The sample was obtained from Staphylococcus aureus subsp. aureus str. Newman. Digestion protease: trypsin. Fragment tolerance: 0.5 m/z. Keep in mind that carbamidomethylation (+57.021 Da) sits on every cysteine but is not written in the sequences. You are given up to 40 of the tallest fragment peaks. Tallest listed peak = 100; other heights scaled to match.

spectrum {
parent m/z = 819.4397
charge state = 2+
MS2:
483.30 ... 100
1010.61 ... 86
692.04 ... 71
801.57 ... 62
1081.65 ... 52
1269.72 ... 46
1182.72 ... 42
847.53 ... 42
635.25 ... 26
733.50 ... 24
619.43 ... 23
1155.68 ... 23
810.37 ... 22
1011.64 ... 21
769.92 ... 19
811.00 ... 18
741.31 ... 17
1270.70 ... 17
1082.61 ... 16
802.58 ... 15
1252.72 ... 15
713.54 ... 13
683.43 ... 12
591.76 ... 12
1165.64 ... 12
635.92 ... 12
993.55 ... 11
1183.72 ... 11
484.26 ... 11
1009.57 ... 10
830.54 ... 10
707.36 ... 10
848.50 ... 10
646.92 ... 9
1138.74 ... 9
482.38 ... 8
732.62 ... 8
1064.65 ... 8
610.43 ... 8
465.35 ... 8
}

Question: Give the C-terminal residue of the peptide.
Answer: Arginine [R].

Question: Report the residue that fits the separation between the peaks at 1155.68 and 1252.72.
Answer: The spacing comes out at 97.04. That corresponds to proline (P), residue mass 97.05.

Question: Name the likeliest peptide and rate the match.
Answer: VGVLSTAYNNK(+8.01)PNSR(+10.01), 0.99

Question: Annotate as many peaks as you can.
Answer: 483.30 [y4], 619.43 [y5 +K(+8.01)], 733.50 [y6 +N], 847.53 [y7 +N], 1010.61 [y8 +Y], 1081.65 [y9 +A], 1182.72 [y10 +T], 1269.72 [y11 +S], 692.04 [y12^2+ +L], 769.92 [y14^2+ +GV], 1155.68 [b11], 1252.72 [b12 +P], 465.35 [y4-H2O], 830.54 [y7-NH3], 993.55 [y8-NH3], 1064.65 [y9-NH3], 1165.64 [y10-NH3], 732.62 [y13-H2O^2+], 610.43 [b7-H2O], 1138.74 [b11-NH3], 810.37 [prec-H2O^2+], 484.26 [y4 M+1], 848.50 [y7 M+1], 1011.64 [y8 M+1], 1082.61 [y9 M+1], 1183.72 [y10 M+1], 1270.70 [y11 M+1]

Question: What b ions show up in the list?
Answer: b11 and b12.